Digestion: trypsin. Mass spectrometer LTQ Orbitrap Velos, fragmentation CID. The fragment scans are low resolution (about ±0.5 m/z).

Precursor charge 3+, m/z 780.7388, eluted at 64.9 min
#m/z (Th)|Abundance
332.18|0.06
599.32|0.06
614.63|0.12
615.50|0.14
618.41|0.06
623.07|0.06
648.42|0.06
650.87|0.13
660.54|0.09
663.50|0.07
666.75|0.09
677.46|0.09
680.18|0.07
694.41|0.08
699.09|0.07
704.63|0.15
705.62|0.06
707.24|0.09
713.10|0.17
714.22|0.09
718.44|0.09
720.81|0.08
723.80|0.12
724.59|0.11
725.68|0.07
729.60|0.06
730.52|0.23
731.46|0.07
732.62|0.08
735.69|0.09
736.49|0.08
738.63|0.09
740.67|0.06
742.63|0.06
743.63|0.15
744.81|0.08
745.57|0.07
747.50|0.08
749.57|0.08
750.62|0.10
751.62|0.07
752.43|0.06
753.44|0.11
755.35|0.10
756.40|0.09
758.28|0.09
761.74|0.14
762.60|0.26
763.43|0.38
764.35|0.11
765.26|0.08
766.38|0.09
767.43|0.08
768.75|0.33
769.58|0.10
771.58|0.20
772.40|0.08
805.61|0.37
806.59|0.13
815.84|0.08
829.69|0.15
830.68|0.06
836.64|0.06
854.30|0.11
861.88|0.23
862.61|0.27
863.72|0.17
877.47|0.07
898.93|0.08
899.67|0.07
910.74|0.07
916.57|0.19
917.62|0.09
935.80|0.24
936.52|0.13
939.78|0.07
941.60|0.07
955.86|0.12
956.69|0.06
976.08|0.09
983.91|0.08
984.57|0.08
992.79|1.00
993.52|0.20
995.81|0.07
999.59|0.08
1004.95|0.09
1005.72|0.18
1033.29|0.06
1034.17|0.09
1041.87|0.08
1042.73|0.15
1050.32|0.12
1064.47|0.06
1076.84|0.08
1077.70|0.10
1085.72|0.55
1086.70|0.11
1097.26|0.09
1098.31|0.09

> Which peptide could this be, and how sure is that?
#1 GLSVNFISDYKAESVDALVGQK: almost certain

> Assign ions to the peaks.
992.79 y18 2+; 1085.72 y20 2+; 805.61 y15 2+; 935.80 y17 2+; 730.52 y7; 916.57 y9; 713.10 b13 2+; 829.69 y8; 615.50 y6; 955.86 b18 2+; 917.62 y9 M+1; 618.41 b6; 830.68 y8 M+1; 332.18 y3; 648.42 b12 2+; 623.07 y12 2+